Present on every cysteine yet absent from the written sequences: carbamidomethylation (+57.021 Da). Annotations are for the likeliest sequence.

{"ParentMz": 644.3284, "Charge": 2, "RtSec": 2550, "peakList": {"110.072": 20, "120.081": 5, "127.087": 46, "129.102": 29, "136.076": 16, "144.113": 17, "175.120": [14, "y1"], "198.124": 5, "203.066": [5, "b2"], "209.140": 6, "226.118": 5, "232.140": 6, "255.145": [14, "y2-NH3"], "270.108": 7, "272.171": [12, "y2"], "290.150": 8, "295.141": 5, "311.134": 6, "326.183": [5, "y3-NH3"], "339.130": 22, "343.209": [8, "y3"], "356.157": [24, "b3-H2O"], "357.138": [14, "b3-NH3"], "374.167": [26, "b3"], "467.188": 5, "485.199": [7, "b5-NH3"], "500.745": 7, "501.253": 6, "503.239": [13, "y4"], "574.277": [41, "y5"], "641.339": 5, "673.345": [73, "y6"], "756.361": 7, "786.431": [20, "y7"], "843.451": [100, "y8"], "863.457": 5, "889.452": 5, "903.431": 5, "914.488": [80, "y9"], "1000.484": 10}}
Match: DSK(carb)AGIVACAPR
Estimated confidence: probable, 90%
Modified residues: carbamylation on K3
Chemical formula: C52H90N18O18S
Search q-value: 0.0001
From protein: Integrin alpha-2 domain-containing protein (DPMN_058602, A0A9D4C2H5)
Species: Dreissena polymorpha
Observed mass: 1286.642 Da
Order taken from the database: D1-S2

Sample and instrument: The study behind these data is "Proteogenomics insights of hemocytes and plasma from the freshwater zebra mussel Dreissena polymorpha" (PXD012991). Species: Dreissena polymorpha. The digesting enzyme was trypsin. What were the spectra measured on? Q Exactive.